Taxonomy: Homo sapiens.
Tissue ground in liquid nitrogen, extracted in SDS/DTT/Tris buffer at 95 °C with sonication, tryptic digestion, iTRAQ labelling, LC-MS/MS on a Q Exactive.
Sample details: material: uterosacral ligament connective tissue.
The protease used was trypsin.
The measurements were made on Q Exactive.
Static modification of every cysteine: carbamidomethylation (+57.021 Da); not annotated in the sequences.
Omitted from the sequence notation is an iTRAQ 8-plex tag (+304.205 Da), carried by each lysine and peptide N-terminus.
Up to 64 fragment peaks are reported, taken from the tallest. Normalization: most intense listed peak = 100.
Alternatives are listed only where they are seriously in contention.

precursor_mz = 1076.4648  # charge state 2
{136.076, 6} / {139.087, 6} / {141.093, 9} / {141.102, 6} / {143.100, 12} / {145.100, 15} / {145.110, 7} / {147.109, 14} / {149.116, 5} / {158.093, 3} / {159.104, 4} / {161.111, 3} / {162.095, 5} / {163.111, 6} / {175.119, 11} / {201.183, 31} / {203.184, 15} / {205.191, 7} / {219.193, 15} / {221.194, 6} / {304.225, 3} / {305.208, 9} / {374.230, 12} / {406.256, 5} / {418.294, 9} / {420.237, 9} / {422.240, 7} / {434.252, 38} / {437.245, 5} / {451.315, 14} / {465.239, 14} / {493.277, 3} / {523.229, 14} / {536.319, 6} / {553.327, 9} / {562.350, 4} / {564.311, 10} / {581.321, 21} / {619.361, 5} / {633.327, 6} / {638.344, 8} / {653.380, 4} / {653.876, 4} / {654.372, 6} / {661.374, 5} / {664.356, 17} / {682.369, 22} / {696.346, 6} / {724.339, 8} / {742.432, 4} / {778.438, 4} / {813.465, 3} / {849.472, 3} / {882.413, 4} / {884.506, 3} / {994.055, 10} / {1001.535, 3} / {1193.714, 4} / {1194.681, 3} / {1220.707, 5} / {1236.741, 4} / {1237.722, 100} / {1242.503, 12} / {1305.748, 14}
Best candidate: CVCWPGYTGEDCSTR
Confidence: high, 90%
Could also be: none in contention
Modified residues: only the fixed ones
Formula: C82[13C]7H134N25[15N]O30S3
Calculated mass: 2150.9127 Da
Mass error: +1.1 ppm
Matched intensity: 15%
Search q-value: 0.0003
Protein match: Tenascin-X (TNXB, P22105)
Taxon: Homo sapiens
Precursor neutral mass: 2150.915 Da
Assignments:
m/z 136.076: immonium Y
m/z 158.093: y_1-NH3+
m/z 175.119: y_1+
m/z 437.245: a_1+
m/z 465.239: b_1+
m/z 523.229: y_4+
m/z 536.319: a_2+
m/z 564.311: b_2+
m/z 696.346: a_3+
m/z 724.339: b_3+
m/z 1242.503: y_11+